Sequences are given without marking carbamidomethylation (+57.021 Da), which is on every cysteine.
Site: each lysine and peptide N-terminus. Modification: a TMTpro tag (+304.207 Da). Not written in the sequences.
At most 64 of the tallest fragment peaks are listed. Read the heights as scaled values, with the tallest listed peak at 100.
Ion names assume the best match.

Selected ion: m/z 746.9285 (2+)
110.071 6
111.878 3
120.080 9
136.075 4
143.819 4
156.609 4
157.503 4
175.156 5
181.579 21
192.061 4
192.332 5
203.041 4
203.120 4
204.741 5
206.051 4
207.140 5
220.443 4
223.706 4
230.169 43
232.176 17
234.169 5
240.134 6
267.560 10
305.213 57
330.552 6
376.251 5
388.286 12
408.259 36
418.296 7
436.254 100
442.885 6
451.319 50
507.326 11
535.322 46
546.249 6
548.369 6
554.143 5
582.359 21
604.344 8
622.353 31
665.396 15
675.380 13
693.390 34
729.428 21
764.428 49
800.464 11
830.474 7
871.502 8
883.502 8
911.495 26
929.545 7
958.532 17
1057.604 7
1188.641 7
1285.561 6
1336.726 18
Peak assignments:
451.319 y1+ +K
582.359 y2+ +M
729.428 y3+ +F
800.464 y4+ +A
871.502 y5+ +A
958.532 y6+ +S
1057.604 y7+ +V
436.254 b1+ +M
535.322 b2+ +V
622.353 b3+ +S
693.390 b4+ +A
764.428 b5+ +A
911.495 b6+ +F
604.344 b3-H2O+
675.380 b4-H2O+
408.259 a1+
507.326 a2+
665.396 a4+
883.502 a6+
120.080 imm F
305.213 whole tag
ID: MVSAAFMK
How sure: 99%
PTMs: only the fixed ones | Theoretical neutral mass: 1491.8439 Da | Precursor mass error: -1.0 ppm | Intensity explained: 68% | Cleavages seen: 7 of 7 | From protein: DNA replication licensing factor MCM3 (Mcm3, P25206) | Location: 562-569 | Organism: Mus musculus | Precursor neutral mass: 1491.842 Da | Order not fixed by the main ion series: none

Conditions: Sample organism: Mus musculus. The peptides result from digestion with trypsin. Acquired on Orbitrap Fusion Lumos.